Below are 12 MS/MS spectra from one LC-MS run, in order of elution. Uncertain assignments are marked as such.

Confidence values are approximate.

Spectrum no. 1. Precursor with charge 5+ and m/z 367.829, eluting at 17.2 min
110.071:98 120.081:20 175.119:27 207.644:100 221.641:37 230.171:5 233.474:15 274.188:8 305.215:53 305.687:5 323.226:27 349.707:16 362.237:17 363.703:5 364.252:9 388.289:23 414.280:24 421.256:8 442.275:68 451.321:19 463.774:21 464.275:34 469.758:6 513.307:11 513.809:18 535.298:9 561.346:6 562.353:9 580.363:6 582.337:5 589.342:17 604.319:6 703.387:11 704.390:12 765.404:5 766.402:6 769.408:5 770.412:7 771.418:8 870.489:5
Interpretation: (tmtpro)-HFHK(tmtpro)PEK(tmtpro), probability 75%
Peak annotations:
451.321 y1+
580.363 y2+
442.275 b1+
221.641 b1++
589.342 b2+
363.703 b3++
562.353 y2-H2O+
414.280 a1+
561.346 a2+
110.071 Imm-H
120.081 Imm-F
305.215 cleaved tag

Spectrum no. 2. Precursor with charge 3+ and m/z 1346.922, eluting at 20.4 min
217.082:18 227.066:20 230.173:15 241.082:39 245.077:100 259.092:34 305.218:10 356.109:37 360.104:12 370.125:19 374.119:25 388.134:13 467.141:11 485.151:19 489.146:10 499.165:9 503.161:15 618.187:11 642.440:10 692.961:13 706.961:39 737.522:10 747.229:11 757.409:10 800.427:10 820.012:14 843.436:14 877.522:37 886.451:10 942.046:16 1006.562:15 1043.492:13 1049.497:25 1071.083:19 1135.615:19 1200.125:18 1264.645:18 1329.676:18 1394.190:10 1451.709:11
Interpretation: no reliable match

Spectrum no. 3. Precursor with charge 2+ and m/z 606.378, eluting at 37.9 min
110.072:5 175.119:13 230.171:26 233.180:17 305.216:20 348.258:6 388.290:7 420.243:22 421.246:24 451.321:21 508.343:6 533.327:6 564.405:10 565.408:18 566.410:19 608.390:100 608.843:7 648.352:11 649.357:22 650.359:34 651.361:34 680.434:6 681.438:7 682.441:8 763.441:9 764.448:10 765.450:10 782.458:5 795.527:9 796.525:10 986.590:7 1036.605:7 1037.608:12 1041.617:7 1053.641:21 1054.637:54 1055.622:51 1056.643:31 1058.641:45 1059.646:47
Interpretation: unknown

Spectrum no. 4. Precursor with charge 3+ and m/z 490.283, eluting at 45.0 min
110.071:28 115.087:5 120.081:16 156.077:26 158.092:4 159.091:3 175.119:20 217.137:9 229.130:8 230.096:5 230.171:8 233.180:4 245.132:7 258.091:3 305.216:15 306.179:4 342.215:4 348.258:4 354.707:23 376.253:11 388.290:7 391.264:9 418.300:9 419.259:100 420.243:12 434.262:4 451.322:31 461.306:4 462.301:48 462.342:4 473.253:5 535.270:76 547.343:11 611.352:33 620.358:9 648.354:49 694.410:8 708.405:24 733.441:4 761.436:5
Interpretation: (tmtpro)-DDLIPC(cam)K(tmtpro), probability 80%
Peak annotations:
451.322 y1+
611.352 y2+
306.179 y2++
708.405 y3+
354.707 y3++
420.243 b1+
535.270 b2+
648.354 b3+
761.436 b4+
620.358 a3+
733.441 a4+
230.096 int. PC(cam)-CO
258.091 int. PC(cam)
305.216 cleaved tag

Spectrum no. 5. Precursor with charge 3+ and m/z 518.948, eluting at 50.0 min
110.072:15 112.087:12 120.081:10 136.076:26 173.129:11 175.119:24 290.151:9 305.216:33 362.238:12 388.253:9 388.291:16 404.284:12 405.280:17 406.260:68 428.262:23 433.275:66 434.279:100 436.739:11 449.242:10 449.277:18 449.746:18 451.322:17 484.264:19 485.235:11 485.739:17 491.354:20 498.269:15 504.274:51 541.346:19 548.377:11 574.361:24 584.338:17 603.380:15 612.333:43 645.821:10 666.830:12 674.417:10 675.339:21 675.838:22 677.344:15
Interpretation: no peptide assigned

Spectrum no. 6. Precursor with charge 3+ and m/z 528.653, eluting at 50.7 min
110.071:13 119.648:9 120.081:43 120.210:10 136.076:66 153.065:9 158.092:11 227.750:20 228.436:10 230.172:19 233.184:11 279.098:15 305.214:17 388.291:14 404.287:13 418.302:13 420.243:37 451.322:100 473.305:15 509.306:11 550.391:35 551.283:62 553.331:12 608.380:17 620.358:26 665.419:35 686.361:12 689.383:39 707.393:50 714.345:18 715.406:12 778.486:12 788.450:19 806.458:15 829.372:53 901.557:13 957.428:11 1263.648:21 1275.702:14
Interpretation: (tmtpro)-VSESVIDVK(tmtpro), probability 95%
Modifications: a TMTpro tag on the N-terminus and a TMTpro tag on K9
Calculated mass: 1582.9427 Da
Protein's organism: Homo sapiens
Peak annotations:
451.322 y1+
550.391 y2+
665.419 y3+
404.287 b1+
620.358 b3+
707.393 b4+
806.458 b5+
473.305 b2-H2O+
689.383 b4-H2O+
788.450 b5-H2O+
305.214 cleaved tag

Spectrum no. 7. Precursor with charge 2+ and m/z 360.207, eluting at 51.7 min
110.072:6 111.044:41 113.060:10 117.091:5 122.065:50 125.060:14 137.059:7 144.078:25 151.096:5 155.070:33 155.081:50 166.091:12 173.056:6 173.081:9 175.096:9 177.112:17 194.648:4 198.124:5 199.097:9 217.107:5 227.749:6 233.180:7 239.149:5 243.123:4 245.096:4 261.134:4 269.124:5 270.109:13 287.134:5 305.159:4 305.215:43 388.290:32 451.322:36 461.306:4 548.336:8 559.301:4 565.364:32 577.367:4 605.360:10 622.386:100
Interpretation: unknown

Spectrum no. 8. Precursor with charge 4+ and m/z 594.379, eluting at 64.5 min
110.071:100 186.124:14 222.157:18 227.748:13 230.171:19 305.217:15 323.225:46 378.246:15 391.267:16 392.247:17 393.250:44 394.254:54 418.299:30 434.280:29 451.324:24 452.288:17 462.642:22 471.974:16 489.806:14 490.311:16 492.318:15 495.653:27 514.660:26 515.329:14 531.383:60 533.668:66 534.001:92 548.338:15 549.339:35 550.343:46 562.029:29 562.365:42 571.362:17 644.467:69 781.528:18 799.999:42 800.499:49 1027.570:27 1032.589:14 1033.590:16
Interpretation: no reliable match

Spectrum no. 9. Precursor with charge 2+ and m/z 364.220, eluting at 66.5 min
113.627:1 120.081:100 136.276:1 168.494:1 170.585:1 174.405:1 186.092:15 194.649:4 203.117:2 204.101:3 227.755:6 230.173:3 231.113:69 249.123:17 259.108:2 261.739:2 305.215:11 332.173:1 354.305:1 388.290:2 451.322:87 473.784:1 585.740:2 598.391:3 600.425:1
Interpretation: none found

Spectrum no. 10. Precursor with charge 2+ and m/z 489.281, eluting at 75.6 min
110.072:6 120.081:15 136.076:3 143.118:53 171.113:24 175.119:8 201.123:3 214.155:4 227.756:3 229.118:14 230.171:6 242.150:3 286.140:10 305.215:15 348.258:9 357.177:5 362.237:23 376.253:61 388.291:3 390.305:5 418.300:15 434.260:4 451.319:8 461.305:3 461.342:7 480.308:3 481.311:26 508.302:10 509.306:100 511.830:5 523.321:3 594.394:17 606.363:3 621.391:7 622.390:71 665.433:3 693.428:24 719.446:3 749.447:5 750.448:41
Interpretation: none found

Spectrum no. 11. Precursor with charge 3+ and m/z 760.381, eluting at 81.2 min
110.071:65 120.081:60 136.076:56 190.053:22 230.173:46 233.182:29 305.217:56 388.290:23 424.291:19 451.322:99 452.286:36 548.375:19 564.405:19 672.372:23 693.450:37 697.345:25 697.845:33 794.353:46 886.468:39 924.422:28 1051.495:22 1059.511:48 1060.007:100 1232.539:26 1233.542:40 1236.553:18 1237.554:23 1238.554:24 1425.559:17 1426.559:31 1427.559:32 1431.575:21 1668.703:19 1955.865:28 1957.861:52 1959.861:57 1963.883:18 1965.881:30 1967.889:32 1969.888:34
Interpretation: unidentified

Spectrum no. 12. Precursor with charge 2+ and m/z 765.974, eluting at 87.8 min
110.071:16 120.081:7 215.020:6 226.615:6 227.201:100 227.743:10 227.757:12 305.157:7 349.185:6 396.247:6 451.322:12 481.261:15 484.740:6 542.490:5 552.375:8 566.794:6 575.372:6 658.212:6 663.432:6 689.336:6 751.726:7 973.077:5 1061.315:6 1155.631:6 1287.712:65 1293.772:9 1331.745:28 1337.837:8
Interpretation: unidentified

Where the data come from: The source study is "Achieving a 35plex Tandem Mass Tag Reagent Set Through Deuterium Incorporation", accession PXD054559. Organism of origin: Homo sapiens. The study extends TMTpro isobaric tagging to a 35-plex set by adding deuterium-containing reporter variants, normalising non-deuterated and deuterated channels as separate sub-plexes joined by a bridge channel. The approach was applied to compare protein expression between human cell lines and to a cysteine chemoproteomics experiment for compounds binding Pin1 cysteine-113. Sample details: material: cells. Digestion: trypsin. Method used for fragmentation: HCD.